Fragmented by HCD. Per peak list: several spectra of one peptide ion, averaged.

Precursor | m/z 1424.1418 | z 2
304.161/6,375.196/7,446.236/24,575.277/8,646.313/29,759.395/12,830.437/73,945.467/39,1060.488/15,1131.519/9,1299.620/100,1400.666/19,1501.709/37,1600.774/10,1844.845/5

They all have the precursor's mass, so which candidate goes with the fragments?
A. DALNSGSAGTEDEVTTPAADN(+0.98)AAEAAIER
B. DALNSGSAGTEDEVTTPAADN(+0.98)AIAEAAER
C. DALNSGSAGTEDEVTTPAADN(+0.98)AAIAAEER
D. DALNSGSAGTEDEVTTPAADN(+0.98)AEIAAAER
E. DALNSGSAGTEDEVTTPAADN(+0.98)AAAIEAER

DALNSGSAGTEDEVTTPAADN(+0.98)AIAEAAER, candidate B. Tally of matched b and y ions: 11 for A, 15 for B, 12 for C, 13 for D and 12 for E.

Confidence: 99%
Ion assignments:
y13	1299.62
y8	830.44
y9	945.47
y15	1501.71
y6	646.31
y4	446.24
y14	1400.67
y10	1060.49
y7	759.40
y16	1600.77
y11	1131.52
y5	575.28
y3	375.20
y2	304.16
y18	1844.85